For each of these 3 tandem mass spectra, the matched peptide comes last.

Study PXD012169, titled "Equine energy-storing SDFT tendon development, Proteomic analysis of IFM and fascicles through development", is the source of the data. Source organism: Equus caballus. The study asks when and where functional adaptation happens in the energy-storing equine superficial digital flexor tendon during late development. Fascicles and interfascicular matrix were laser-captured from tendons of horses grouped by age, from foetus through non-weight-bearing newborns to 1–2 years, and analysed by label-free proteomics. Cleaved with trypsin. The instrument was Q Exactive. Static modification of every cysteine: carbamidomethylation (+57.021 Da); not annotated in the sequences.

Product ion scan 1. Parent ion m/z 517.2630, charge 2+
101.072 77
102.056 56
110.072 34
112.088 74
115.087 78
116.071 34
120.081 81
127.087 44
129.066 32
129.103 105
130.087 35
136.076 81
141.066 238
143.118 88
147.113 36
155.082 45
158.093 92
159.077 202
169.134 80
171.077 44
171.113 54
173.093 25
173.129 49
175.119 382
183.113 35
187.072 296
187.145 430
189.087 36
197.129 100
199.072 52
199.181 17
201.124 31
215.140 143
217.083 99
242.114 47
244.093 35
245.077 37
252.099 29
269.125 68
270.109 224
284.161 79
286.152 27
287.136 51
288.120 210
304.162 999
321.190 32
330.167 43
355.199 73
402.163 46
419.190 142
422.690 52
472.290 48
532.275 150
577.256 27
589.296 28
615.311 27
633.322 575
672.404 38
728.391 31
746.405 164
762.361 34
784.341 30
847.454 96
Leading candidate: ADTLTLDER 0.99
Molecular formula: C42H72N12O18
Calculated mass: 1032.5088 Da
Explained intensity: 71%
Backbone bonds with an ion: 7 of 8
From protein: Septin 9 (SEPTIN9, A0A3Q2I0C5)
Neutral mass: 1032.511 Da
Order not fixed by the main ion series: A1-D2
Fragment annotation: imm. E 102.056 | imm. R-NH3 112.088 | y_1-NH3 158.093 | a_2 159.077 | y_1 175.119 | b_2 187.072 | int. TL-CO 187.145 | int. DT-CO 189.087 | int. TL-H2O 197.129 | int. DT-H2O 199.072 | int. TL 215.140 | int. DT 217.083 | int. DE 245.077 | b_3-H2O 270.109 | y_2-H2O 286.152 | y_2-NH3 287.136 | b_3 288.120 | y_2 304.162 | int. DTL 330.167 | y_3-NH3 402.163 | y_3 419.190 | y_4 532.275 | y_5-H2O 615.311 | y_5 633.322 | y_6-H2O 728.391 | y_6 746.405 | y_7 847.454

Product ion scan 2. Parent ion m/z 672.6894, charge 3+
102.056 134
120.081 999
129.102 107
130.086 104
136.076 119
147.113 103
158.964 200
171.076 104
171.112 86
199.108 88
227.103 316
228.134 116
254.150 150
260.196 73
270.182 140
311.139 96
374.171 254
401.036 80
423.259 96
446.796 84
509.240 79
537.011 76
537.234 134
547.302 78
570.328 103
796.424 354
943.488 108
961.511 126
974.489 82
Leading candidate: IGVVQFSNEVFPEFYLK 0.99
Molecular formula: C98H142N20O26
Calculated mass: 2015.0404 Da
Explained intensity: 79%
Backbone bonds with an ion: 9 of 16
From protein: Collagen alpha-3(VI) chain (COL6A3, A0A5F5PTP6)
Neutral mass: 2015.046 Da
Order not fixed by the main ion series: I1-G2, V4-E9, P12-E13
Fragment annotation: imm. E 102.056 | imm. F 120.081 | y_1-H2O 129.102 | y_1-NH3 130.086 | imm. Y 136.076 | y_1 147.113 | b_2 171.112 | int. PE-CO 199.108 | int. PE 227.103 | int. VQ 228.134 | y_2 260.196 | b_3 270.182 | int. FY 311.139 | int. FPE 374.171 | y_3 423.259 | int. PEFY 537.234 | y_4 570.328 | y_6 796.424 | y_7 943.488 | b_9 974.489

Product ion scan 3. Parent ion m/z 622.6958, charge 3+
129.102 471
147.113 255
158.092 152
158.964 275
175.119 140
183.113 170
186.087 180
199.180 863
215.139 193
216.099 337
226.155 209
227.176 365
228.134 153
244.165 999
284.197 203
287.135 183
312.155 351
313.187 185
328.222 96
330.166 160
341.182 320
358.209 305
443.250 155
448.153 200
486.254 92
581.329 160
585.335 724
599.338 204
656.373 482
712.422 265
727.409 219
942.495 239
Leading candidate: LLGVDTLLVTNAAGGLNPK 0.99
Molecular formula: C83H144N22O26
Calculated mass: 1865.0622 Da
Explained intensity: 89%
Backbone bonds with an ion: 11 of 18
From protein: Purine nucleoside phosphorylase (LOC100072592, F7AZD1)
Neutral mass: 1865.066 Da
Order not fixed by the main ion series: V4-T6, L8-V9, T10-N11, G14-L16
Fragment annotation: y_1-H2O 129.102 | y_1 147.113 | int. NA-CO 158.092 | int. NA 186.087 | a_2 199.180 | int. TL 215.139 | int. TN 216.099 | y_2-H2O 226.155 | b_2 227.176 | int. LN 228.134 | y_2 244.165 | b_3 284.197 | int. TNA 287.135 | int. DTL-H2O 312.155 | int. TLL 328.222 | int. DTL 330.166 | y_3-NH3 341.182 | y_3 358.209 | int. DTLL 443.250 | b_6-H2O 581.329 | y_6 585.335 | b_6 599.338 | y_7 656.373 | b_7 712.422 | y_8 727.409 | y_10 942.495